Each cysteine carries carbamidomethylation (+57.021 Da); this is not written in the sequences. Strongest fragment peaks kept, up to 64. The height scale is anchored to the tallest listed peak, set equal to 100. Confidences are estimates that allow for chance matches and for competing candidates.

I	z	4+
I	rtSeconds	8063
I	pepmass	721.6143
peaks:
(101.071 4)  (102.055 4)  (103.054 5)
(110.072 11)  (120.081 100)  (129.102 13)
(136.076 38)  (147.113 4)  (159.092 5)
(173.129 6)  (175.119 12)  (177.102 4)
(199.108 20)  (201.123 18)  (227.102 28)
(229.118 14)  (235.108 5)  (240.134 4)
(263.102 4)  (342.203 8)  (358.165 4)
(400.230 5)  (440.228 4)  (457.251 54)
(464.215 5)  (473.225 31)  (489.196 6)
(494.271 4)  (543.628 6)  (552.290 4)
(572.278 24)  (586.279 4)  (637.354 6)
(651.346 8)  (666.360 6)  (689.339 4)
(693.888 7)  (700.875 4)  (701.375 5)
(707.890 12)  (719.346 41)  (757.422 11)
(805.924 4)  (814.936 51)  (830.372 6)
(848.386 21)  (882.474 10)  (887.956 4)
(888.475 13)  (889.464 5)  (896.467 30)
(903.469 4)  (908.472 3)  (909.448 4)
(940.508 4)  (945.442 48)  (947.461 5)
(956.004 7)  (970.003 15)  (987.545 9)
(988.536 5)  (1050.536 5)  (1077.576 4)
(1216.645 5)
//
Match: DLLEDKILHSHLVDYFPEFDGPQR 0.99
Elemental formula: C132H195N33O40
Monoisotopic mass: 2882.4239 Da
Cleavages seen: 14 of 23
Protein match: Guanine nucleotide-binding protein subunit alpha-11 (Gna11, P21278)
Residues: 277-300
Taxon: Mus musculus
Stretches of unproven order: D1-L2, E4-H11, P22-Q23
What each peak is:
101.071 immonium Q
102.055 immonium E
110.072 immonium H
120.081 immonium F
136.076 immonium Y
175.119 y1+
199.108 PE-CO internal
201.123 a2+
227.102 PE internal
229.118 b2+
235.108 FD-CO internal
263.102 FD internal
342.203 b3+
400.230 y3+
440.228 y4-NH3+
457.251 y4+
464.215 y8-H2O++
473.225 y8++
489.196 PEFD internal
543.628 b14+++
572.278 y5+
651.346 b11++
707.890 b12++
719.346 y6+
757.422 b13++
805.924 b14-H2O++
814.936 b14++
830.372 y7-H2O+
848.386 y7+
887.956 b15-NH3++
896.467 b15++
945.442 y8+
970.003 b16++

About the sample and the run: This sample is of Mus musculus origin. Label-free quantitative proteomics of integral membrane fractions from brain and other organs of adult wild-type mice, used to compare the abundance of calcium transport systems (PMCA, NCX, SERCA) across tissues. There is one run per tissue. Experimental condition: genotype: wild type; material: kidney; extract: integral membrane fraction (carbonate-extracted); time: adult. Enzyme: trypsin.